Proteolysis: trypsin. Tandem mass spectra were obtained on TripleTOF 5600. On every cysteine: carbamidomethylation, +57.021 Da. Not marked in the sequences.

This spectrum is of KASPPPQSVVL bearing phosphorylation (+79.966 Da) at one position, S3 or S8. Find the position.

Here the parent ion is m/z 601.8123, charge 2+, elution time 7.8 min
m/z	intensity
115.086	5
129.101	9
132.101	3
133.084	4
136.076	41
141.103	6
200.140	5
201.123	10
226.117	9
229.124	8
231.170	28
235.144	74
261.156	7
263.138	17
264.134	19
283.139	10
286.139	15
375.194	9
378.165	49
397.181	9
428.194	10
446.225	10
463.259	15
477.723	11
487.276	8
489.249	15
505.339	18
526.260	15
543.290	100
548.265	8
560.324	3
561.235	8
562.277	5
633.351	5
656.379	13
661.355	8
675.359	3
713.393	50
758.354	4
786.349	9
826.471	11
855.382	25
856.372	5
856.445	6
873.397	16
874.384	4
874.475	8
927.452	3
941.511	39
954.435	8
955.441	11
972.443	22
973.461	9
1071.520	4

Site assignment: S3 (KAS[Phospho]PPPQSVVL). The signal assigned to b5 at 561.235 and b7 at 786.349 is compatible with S3 and not with S8.

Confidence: 99%
Fragment assignments: y1 (132.10), b2 (200.14), y2 (231.17), b8-H2O++ (428.19), b5-H3PO4 (463.26), b9-H2O++ (477.72), b10-H3PO4++ (487.28), b6-H3PO4 (560.32), b5 (561.24), a7 (758.35), b7 (786.35), b8-H2O (855.38), b8-NH3 (856.37), b8 (873.40), b9-H3PO4 (874.48), b9-H2O (954.44), b9-NH3 (955.44), b9 (972.44), b10 (1071.52)